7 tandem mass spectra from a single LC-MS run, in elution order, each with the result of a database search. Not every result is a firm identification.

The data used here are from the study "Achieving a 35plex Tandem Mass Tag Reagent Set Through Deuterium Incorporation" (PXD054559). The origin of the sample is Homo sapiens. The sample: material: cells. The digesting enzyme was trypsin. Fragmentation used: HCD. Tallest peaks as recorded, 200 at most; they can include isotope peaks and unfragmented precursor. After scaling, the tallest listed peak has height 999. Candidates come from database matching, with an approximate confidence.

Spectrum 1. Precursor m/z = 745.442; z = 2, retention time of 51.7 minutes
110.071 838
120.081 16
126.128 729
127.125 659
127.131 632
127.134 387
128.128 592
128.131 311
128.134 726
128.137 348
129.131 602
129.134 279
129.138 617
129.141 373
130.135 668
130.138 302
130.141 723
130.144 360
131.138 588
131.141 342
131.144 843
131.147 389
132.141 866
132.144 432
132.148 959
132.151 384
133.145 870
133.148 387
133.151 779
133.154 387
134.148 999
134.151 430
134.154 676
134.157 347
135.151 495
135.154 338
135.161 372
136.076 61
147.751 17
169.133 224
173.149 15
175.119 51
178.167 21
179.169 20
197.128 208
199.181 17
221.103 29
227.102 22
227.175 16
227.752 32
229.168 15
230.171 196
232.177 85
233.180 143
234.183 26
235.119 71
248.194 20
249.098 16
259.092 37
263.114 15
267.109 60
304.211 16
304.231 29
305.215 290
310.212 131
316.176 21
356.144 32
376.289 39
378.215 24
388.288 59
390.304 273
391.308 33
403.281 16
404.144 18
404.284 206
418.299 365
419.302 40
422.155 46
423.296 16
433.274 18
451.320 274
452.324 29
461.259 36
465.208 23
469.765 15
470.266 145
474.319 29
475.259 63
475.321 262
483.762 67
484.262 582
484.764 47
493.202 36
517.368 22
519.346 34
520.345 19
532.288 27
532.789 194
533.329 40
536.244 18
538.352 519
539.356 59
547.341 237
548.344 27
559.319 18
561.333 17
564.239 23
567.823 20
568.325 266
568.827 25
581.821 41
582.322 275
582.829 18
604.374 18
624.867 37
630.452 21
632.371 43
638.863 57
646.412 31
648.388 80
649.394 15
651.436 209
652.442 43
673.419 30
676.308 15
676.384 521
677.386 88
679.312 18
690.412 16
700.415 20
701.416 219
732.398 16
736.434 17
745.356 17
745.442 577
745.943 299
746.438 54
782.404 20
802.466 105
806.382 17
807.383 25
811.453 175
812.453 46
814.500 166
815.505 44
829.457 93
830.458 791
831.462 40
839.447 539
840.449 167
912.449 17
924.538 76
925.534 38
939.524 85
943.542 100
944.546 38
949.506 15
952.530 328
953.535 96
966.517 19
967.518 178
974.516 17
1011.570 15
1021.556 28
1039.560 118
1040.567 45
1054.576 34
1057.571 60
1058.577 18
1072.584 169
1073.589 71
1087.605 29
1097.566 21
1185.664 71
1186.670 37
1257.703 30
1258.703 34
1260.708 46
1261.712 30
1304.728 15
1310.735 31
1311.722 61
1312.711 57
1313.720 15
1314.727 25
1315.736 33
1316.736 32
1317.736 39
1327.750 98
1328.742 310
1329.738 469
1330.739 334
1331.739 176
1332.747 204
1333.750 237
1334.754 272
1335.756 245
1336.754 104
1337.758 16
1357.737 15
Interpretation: (+304.21)-IEEYISK(+304.21)
P(correct): 80%
Other contenders: (+304.21)-LEEYISK(+304.21), 20%
Neutral mass: 1488.869 Da
What each peak is under the best match:
126.128  reporter
127.125  reporter
127.131  reporter
127.134  reporter
128.128  reporter
128.131  reporter
128.134  reporter
128.137  reporter
129.131  reporter
129.134  reporter
129.138  reporter
129.141  reporter
130.135  reporter
130.138  reporter
130.141  reporter
130.144  reporter
131.138  reporter
131.141  reporter
131.144  reporter
131.147  reporter
132.141  reporter
132.144  reporter
132.148  reporter
132.151  reporter
133.145  reporter
133.148  reporter
133.151  reporter
133.154  reporter
134.148  reporter
134.151  reporter
134.154  reporter
134.157  reporter
135.151  reporter
135.154  reporter
135.161  reporter
136.076  immonium Y
305.215  whole tag
390.304  a1
391.308  a1 iso1
404.144  EEY-H2O internal
418.299  b1
419.302  b1 iso1
422.155  EEY internal
451.320  y1
452.324  y1 iso1
519.346  a2
520.345  y2-H2O
538.352  y2
539.356  y2 iso1
547.341  b2
548.344  b2 iso1
648.388  a3
649.394  a3 iso1
651.436  y3
652.442  y3 iso1
676.384  b3
677.386  b3 iso1
736.434  prec-H2O²⁺
745.442  prec²⁺
745.943  prec²⁺ iso1
746.438  prec²⁺ iso2
811.453  a4
812.453  a4 iso1
814.500  y4
815.505  y4 iso1
839.447  b4
840.449  b4 iso1
924.538  a5
925.534  a5 iso1
943.542  y5
944.546  y5 iso1
952.530  b5
953.535  b5 iso1
1011.570  a6
1021.556  b6-H2O
1039.560  b6
1040.567  b6 iso1
1054.576  y6-H2O
1072.584  y6
1073.589  y6 iso1

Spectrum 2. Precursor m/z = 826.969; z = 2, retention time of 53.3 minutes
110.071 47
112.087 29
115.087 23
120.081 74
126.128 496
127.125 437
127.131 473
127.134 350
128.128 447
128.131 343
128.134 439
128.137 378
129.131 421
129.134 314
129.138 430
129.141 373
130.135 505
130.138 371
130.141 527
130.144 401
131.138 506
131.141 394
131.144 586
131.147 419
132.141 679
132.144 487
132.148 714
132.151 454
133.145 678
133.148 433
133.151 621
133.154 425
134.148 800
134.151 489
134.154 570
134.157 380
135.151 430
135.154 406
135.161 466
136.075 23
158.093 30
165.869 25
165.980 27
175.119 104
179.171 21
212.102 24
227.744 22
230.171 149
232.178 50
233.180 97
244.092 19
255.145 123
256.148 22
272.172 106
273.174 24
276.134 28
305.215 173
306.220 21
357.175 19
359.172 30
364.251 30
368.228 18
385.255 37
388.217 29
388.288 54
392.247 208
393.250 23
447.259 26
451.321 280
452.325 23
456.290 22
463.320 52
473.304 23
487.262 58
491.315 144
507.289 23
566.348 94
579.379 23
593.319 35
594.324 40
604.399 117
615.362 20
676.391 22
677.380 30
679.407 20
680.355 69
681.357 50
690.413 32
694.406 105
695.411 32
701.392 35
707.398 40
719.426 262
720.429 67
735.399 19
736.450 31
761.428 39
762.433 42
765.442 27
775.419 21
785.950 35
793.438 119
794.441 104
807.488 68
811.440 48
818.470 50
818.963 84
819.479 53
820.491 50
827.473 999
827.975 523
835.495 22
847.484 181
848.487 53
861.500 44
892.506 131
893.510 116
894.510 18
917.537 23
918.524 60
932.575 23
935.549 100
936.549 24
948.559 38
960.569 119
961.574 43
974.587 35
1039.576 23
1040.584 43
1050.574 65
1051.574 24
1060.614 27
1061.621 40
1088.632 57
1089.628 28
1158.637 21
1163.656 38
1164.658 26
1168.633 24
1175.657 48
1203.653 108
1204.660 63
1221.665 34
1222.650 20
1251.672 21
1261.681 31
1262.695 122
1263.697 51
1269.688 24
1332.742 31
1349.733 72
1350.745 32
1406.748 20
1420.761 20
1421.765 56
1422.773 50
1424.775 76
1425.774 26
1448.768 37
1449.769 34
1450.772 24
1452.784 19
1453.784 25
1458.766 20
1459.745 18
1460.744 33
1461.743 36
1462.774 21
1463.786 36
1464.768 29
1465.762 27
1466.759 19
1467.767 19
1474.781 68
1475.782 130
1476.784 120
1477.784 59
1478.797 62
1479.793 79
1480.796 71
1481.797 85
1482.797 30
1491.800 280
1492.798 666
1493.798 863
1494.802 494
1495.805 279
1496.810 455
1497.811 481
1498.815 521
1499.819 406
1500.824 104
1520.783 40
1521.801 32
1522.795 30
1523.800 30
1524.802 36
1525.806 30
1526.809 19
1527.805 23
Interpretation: (+304.21)-SSNSLVFQTLPR
P(correct): 90%
Neutral mass: 1651.923 Da
Order not shown by the fragments: S2-N3, Q8-T9
What each peak is:
112.087  immonium R-NH3
120.081  immonium F
126.128  reporter
127.125  reporter
127.131  reporter
127.134  reporter
128.128  reporter
128.131  reporter
128.134  reporter
128.137  reporter
129.131  reporter
129.134  reporter
129.138  reporter
129.141  reporter
130.135  reporter
130.138  reporter
130.141  reporter
130.144  reporter
131.138  reporter
131.141  reporter
131.144  reporter
131.147  reporter
132.141  reporter
132.144  reporter
132.148  reporter
132.151  reporter
133.145  reporter
133.148  reporter
133.151  reporter
133.154  reporter
134.148  reporter
134.151  reporter
134.154  reporter
134.157  reporter
135.151  reporter
135.154  reporter
135.161  reporter
158.093  y1-NH3
175.119  y1
255.145  y2-NH3
256.148  y2-NH3 iso1
272.172  y2
273.174  y2 iso1
305.215  whole tag
306.220  whole tag iso1
364.251  a1
368.228  y3-NH3
385.255  y3
392.247  b1
393.250  b1 iso1
593.319  b3
680.355  b4
681.357  b4 iso1
761.428  y6
765.442  a5
775.419  b5-H2O
793.438  b5
794.441  b5 iso1
892.506  b6
893.510  b6 iso1
894.510  b6 iso2
1039.576  b7
1060.614  y9
1261.681  y11

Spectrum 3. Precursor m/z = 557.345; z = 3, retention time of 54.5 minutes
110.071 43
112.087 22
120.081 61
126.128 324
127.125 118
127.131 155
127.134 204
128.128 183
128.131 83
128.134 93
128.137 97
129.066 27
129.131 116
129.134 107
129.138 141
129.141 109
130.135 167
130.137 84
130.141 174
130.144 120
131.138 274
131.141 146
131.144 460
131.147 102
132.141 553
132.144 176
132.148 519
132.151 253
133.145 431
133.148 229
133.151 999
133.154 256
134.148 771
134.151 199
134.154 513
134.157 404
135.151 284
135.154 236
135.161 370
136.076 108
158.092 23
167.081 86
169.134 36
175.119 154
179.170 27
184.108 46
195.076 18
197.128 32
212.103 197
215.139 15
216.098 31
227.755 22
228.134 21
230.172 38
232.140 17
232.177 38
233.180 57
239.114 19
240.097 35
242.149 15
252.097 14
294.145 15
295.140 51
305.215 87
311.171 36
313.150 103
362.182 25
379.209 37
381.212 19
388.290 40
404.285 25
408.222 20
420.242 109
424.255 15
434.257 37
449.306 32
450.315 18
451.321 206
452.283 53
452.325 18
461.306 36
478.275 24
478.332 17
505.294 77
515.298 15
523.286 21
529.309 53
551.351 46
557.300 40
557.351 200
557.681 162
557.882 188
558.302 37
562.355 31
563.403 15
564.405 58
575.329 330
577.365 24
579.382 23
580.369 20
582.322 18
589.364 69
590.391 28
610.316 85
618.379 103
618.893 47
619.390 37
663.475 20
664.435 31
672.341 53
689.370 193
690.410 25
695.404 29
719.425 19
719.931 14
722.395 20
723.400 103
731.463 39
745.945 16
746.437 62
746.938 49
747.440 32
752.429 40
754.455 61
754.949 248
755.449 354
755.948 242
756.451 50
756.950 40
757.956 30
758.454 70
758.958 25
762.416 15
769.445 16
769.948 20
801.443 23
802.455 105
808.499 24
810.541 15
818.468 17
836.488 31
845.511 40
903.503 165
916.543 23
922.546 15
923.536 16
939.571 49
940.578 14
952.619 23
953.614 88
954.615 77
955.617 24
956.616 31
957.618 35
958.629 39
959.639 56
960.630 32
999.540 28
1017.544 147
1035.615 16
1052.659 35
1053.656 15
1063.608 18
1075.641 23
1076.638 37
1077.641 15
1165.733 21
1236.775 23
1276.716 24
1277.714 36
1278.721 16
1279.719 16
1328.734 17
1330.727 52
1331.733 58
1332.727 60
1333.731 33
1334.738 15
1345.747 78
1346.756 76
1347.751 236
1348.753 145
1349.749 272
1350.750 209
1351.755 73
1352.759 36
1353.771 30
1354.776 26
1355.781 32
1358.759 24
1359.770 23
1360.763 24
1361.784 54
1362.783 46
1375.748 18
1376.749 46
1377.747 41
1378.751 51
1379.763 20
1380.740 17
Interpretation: (+304.21)-EALINAFK(+304.21)R
P(correct): 90%
Neutral mass: 1669.013 Da
Order not shown by the fragments: none
What each peak is:
112.087  immonium R-NH3
120.081  immonium F
126.128  reporter
127.125  reporter
127.131  reporter
127.134  reporter
128.128  reporter
128.131  reporter
128.134  reporter
128.137  reporter
129.131  reporter
129.134  reporter
129.138  reporter
129.141  reporter
130.135  reporter
130.137  reporter
130.141  reporter
130.144  reporter
131.138  reporter
131.141  reporter
131.144  reporter
131.147  reporter
132.141  reporter
132.144  reporter
132.148  reporter
132.151  reporter
133.145  reporter
133.148  reporter
133.151  reporter
133.154  reporter
134.148  reporter
134.151  reporter
134.154  reporter
134.157  reporter
135.151  reporter
135.154  reporter
135.161  reporter
158.092  y1-NH3
175.119  y1
305.215  whole tag
434.257  b1
505.294  b2
557.351  prec³⁺
557.681  prec³⁺ iso1
618.379  b3
618.893  y8²⁺
619.390  y8²⁺ iso1
731.463  b4
808.499  y4-NH3
845.511  b5
916.543  b6
922.546  y5-NH3
939.571  y5
940.578  y5 iso1
1035.615  a7
1052.659  y6
1053.656  y6 iso1
1063.608  b7
1165.733  y7
1236.775  y8

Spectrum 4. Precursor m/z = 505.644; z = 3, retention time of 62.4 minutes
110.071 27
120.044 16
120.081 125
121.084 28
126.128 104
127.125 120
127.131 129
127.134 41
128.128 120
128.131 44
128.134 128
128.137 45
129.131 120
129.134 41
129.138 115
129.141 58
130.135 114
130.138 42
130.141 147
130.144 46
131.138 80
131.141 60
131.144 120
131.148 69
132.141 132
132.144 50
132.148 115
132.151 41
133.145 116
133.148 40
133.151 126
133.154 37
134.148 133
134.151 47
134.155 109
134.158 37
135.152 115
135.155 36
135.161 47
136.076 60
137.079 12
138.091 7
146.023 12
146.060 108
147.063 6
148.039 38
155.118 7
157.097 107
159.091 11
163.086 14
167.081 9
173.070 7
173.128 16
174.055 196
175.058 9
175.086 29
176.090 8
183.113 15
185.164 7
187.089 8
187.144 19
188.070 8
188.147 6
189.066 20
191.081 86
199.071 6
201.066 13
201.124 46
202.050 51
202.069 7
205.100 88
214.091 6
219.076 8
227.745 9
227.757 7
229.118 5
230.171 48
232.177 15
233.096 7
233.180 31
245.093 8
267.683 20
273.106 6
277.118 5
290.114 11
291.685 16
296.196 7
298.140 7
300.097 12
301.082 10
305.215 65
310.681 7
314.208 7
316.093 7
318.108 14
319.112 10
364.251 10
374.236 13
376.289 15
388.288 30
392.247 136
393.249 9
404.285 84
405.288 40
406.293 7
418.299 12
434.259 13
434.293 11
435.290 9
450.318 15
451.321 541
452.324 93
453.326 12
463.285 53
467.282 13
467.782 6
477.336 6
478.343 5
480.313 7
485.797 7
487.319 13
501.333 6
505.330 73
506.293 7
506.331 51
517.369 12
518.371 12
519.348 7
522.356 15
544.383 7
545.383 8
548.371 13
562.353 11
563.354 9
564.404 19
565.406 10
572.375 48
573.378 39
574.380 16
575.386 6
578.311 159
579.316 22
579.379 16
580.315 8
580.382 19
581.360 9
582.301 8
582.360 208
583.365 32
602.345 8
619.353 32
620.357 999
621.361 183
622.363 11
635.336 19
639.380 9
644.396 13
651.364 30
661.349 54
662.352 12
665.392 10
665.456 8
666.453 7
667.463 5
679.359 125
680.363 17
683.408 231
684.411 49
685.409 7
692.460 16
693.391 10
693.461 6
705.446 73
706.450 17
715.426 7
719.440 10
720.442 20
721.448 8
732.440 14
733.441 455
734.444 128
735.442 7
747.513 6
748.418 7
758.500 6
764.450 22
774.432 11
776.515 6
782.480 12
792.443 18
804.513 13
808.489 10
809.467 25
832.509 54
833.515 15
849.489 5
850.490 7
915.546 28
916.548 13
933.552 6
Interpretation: (+304.21)-SLDLVTMK(+304.21)
P(correct): 99%
Neutral mass: 1513.910 Da
Order not shown by the fragments: L2-D3
What each peak is:
126.128  reporter
127.125  reporter
127.131  reporter
127.134  reporter
128.128  reporter
128.131  reporter
128.134  reporter
128.137  reporter
129.131  reporter
129.134  reporter
129.138  reporter
129.141  reporter
130.135  reporter
130.138  reporter
130.141  reporter
130.144  reporter
131.138  reporter
131.141  reporter
131.144  reporter
131.148  reporter
132.141  reporter
132.144  reporter
132.148  reporter
132.151  reporter
133.145  reporter
133.148  reporter
133.151  reporter
133.154  reporter
134.148  reporter
134.151  reporter
134.155  reporter
134.158  reporter
135.152  reporter
135.155  reporter
135.161  reporter
173.128  VT-CO internal
183.113  VT-H2O internal
201.124  VT internal
205.100  TM-CO internal
229.118  LD internal
233.096  TM internal
291.685  y2²⁺
296.196  LVT-H2O internal
305.215  whole tag
314.208  LVT internal
364.251  a1
392.247  b1
393.249  b1 iso1
434.293  y1-NH3
451.321  y1
452.324  y1 iso1
453.326  y1 iso2
477.336  a2
487.319  b2-H2O
582.360  y2
583.365  y2 iso1
602.345  b3-H2O
620.357  b3
621.361  b3 iso1
622.363  b3 iso2
665.392  y3-H2O
683.408  y3
684.411  y3 iso1
685.409  y3 iso2
705.446  a4
706.450  a4 iso1
715.426  b4-H2O
733.441  b4
734.444  b4 iso1
735.442  b4 iso2
782.480  y4
804.513  a5
832.509  b5
833.515  b5 iso1
915.546  b6-H2O
916.548  b6-H2O iso1
933.552  b6

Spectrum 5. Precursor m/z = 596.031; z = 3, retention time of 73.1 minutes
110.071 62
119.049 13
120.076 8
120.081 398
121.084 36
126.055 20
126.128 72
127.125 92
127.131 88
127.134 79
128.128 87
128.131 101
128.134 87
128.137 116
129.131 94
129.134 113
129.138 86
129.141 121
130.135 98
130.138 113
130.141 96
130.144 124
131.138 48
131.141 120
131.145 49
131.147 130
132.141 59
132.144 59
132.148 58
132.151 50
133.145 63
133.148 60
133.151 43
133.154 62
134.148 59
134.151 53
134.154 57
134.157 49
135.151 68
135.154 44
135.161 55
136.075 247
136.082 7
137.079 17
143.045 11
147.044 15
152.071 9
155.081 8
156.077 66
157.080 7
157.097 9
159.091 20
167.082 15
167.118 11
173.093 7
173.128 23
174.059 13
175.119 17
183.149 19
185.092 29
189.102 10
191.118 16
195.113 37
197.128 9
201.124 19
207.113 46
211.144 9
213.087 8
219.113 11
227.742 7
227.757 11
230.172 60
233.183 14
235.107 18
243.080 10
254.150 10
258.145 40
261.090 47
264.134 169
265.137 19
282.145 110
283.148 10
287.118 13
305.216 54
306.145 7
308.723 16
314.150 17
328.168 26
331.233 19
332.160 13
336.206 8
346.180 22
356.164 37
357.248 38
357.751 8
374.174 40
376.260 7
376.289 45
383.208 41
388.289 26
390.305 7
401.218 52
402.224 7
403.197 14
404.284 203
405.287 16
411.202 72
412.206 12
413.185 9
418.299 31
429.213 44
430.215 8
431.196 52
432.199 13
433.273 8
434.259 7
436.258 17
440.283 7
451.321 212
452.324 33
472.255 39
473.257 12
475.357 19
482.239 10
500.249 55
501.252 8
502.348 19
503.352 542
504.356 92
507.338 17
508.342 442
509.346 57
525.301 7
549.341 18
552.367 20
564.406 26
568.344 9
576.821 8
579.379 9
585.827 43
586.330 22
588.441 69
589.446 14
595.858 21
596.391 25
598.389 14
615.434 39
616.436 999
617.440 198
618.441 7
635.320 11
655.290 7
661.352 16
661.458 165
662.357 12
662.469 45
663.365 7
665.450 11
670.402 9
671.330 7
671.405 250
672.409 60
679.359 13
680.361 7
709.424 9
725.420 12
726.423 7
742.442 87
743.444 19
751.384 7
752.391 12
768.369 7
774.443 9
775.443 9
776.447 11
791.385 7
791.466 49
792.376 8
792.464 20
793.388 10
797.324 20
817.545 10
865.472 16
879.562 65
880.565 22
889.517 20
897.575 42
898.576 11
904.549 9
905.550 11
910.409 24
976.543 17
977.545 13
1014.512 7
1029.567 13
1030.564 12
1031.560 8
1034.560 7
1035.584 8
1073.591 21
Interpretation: (+304.21)-VVIPPSFAYGK(+304.21)
P(correct): 99%
Neutral mass: 1785.071 Da
Order not shown by the fragments: none
What each peak is:
120.081  immonium F
121.084  immonium F iso1
126.128  reporter
127.125  reporter
127.131  reporter
127.134  reporter
128.128  reporter
128.131  reporter
128.134  reporter
128.137  reporter
129.131  reporter
129.134  reporter
129.138  reporter
129.141  reporter
130.135  reporter
130.138  reporter
130.141  reporter
130.144  reporter
131.138  reporter
131.141  reporter
131.145  reporter
131.147  reporter
132.141  reporter
132.144  reporter
132.148  reporter
132.151  reporter
133.145  reporter
133.148  reporter
133.151  reporter
133.154  reporter
134.148  reporter
134.151  reporter
134.154  reporter
134.157  reporter
135.151  reporter
135.154  reporter
135.161  reporter
136.075  immonium Y
137.079  immonium Y iso1
157.097  PS-CO internal
167.082  PS-H2O internal
167.118  PP-CO internal
183.149  IP-CO internal
185.092  PS internal
191.118  FA-CO internal
195.113  PP internal
207.113  SF-CO internal
211.144  IP internal
219.113  FA internal
235.107  SF internal
264.134  PPS-H2O internal
265.137  PPS-H2O internal iso1
282.145  PPS internal
283.148  PPS internal iso1
305.216  whole tag
306.145  SFA internal
314.150  PSF-H2O internal
332.160  PSF internal
336.206  y3²⁺
376.289  a1
403.197  PSFA internal
404.284  b1
405.287  b1 iso1
429.213  PPSF internal
430.215  PPSF internal iso1
451.321  y1
452.324  y1 iso1
475.357  a2
500.249  PPSFA internal
501.252  PPSFA internal iso1
503.352  b2
504.356  b2 iso1
508.342  y2
509.346  y2 iso1
576.821  y8-H2O²⁺
585.827  y8²⁺
586.330  y8²⁺ iso1
588.441  a3
589.446  a3 iso1
616.436  b3
617.440  b3 iso1
618.441  b3 iso2
671.405  y3
672.409  y3 iso1
725.420  y4-NH3
726.423  y4-NH3 iso1
742.442  y4
743.444  y4 iso1
879.562  b6-H2O
880.565  b6-H2O iso1
889.517  y5
897.575  b6
898.576  b6 iso1
976.543  y6
977.545  y6 iso1
1073.591  y7

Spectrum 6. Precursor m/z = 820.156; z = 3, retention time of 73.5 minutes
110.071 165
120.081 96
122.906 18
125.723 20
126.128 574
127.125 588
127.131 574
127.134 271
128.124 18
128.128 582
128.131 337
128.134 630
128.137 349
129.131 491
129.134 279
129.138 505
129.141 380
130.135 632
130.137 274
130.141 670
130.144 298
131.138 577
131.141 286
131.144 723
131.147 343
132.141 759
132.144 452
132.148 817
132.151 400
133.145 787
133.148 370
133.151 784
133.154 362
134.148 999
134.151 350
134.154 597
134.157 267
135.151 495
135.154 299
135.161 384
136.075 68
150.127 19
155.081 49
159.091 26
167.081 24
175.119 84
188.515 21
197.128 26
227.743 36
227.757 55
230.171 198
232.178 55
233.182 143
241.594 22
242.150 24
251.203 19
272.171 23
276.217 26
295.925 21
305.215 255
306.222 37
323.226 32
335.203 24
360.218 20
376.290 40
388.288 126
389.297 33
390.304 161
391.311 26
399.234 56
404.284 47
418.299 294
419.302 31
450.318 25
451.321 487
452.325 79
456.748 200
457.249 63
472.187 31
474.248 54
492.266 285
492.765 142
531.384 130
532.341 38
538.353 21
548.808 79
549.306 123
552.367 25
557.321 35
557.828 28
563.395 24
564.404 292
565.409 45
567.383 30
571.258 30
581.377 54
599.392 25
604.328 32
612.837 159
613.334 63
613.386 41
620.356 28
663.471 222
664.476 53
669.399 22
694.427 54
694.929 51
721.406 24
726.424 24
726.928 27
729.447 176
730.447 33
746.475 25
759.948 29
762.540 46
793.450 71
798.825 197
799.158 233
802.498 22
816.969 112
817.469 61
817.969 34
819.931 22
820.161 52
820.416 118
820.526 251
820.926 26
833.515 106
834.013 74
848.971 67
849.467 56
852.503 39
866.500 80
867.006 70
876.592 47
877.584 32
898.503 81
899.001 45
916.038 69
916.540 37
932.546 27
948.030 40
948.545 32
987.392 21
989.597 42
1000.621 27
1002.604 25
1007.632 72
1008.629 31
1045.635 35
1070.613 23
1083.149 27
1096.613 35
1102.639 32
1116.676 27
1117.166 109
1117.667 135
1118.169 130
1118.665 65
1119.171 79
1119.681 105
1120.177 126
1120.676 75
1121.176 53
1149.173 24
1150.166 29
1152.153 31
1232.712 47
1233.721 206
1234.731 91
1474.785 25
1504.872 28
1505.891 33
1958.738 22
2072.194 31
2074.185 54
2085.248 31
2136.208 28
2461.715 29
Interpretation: (+304.21)-ILM(+15.99)DK(+304.21)PEMNVVLK(+304.21)
P(correct): 99%
Neutral mass: 2457.446 Da
Order not shown by the fragments: M3-D4, P6-E7
What each peak is:
126.128  reporter
127.125  reporter
127.131  reporter
127.134  reporter
128.124  reporter
128.128  reporter
128.131  reporter
128.134  reporter
128.137  reporter
129.131  reporter
129.134  reporter
129.138  reporter
129.141  reporter
130.135  reporter
130.137  reporter
130.141  reporter
130.144  reporter
131.138  reporter
131.141  reporter
131.144  reporter
131.147  reporter
132.141  reporter
132.144  reporter
132.148  reporter
132.151  reporter
133.145  reporter
133.148  reporter
133.151  reporter
133.154  reporter
134.148  reporter
134.151  reporter
134.154  reporter
134.157  reporter
135.151  reporter
135.154  reporter
135.161  reporter
305.215  whole tag
306.222  whole tag iso1
390.304  a1
391.311  a1 iso1
418.299  b1
419.302  b1 iso1
451.321  y1
452.325  y1 iso1
472.187  PEMN internal
531.384  b2
564.404  y2
565.409  y2 iso1
571.258  PEMNV internal
613.386  b5²⁺
663.471  y3
664.476  y3 iso1
726.424  b7²⁺
726.928  b7²⁺ iso1
729.447  b4-CH4SO
730.447  b4-CH4SO iso1
762.540  y4
793.450  b4
798.825  prec-CH4SO³⁺
799.158  prec-CH4SO³⁺ iso1
820.161  prec³⁺
833.515  y9²⁺
834.013  y9²⁺ iso1
848.971  b9²⁺
849.467  b9²⁺ iso1
876.592  y5
898.503  b10²⁺
899.001  b10²⁺ iso1
948.030  b11²⁺
1007.632  y6
1008.629  y6 iso1
1233.721  y8
1234.731  y8 iso1

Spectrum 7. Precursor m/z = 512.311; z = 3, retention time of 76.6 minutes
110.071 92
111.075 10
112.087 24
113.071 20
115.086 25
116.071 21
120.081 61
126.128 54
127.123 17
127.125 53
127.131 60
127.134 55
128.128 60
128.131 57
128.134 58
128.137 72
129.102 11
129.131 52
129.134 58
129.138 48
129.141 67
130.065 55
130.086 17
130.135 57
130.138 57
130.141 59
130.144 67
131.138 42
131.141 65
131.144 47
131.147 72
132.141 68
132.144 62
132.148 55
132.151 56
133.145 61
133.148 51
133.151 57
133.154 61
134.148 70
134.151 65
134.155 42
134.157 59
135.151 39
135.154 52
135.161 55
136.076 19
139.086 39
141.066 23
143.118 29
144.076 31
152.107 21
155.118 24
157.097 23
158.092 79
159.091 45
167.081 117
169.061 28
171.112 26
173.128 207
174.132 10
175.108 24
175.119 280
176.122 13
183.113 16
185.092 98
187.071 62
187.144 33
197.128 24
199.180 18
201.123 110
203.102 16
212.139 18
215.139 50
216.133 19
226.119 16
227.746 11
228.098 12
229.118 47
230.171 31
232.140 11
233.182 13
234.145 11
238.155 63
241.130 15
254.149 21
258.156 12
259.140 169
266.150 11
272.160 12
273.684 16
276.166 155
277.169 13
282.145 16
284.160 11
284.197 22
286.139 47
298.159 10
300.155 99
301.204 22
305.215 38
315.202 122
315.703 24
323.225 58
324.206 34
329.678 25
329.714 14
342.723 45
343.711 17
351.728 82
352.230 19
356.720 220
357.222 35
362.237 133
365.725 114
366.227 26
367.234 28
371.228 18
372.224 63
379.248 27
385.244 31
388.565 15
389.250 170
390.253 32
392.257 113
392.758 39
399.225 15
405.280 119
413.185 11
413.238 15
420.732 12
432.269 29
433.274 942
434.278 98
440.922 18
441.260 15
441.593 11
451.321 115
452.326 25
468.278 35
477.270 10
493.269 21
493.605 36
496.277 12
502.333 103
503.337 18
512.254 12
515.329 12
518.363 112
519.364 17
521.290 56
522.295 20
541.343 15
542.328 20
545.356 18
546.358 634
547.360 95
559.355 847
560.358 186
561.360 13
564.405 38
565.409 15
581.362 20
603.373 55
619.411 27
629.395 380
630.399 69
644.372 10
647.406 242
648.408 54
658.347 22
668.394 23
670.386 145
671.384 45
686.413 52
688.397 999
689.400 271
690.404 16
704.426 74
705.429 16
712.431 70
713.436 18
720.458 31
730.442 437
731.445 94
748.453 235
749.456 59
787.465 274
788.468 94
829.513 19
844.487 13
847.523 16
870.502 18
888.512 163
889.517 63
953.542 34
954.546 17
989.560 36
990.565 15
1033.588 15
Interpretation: (+304.21)-GALTTVEGLITR
P(correct): 99%
Neutral mass: 1533.911 Da
Order not shown by the fragments: none
What each peak is:
112.087  immonium R-NH3
126.128  reporter
127.123  reporter
127.125  reporter
127.131  reporter
127.134  reporter
128.128  reporter
128.131  reporter
128.134  reporter
128.137  reporter
129.131  reporter
129.134  reporter
129.138  reporter
129.141  reporter
130.135  reporter
130.138  reporter
130.141  reporter
130.144  reporter
131.138  reporter
131.141  reporter
131.144  reporter
131.147  reporter
132.141  reporter
132.144  reporter
132.148  reporter
132.151  reporter
133.145  reporter
133.148  reporter
133.151  reporter
133.154  reporter
134.148  reporter
134.151  reporter
134.155  reporter
134.157  reporter
135.151  reporter
135.154  reporter
135.161  reporter
143.118  GL-CO internal
158.092  y1-NH3
169.061  EG-H2O internal
171.112  GL internal
173.128  TV-CO internal
174.132  TV-CO internal iso1
175.108  TT-CO internal
175.119  y1
176.122  y1 iso1
183.113  TV-H2O internal
185.092  TT-H2O internal
187.071  EG internal
187.144  LT-CO internal
197.128  LT-H2O internal
201.123  TV internal
203.102  TT internal
215.139  LT internal
229.118  VE internal
258.156  y2-H2O
259.140  y2-NH3
276.166  y2
277.169  y2 iso1
282.145  EGL-H2O internal
284.197  GLI internal
286.139  VEG internal
300.155  EGL internal
305.215  whole tag
362.237  b1
372.224  y3-NH3
385.244  GLIT internal
389.250  y3
390.253  y3 iso1
399.225  VEGL internal
405.280  a2
413.238  EGLI internal
433.274  b2
434.278  b2 iso1
502.333  y4
503.337  y4 iso1
518.363  a3
519.364  a3 iso1
541.343  y5-H2O
542.328  y5-NH3
546.358  b3
547.360  b3 iso1
559.355  y5
560.358  y5 iso1
561.360  y5 iso2
619.411  a4
629.395  b4-H2O
630.399  b4-H2O iso1
647.406  b4
648.408  b4 iso1
670.386  y6-H2O
671.384  y6-H2O iso1
688.397  y6
689.400  y6 iso1
690.404  y6 iso2
720.458  a5
730.442  b5-H2O
731.445  b5-H2O iso1
748.453  b5
749.456  b5 iso1
787.465  y7
788.468  y7 iso1
829.513  b6-H2O
847.523  b6
870.502  y8-H2O
888.512  y8
889.517  y8 iso1
989.560  y9
990.565  y9 iso1
1033.588  b8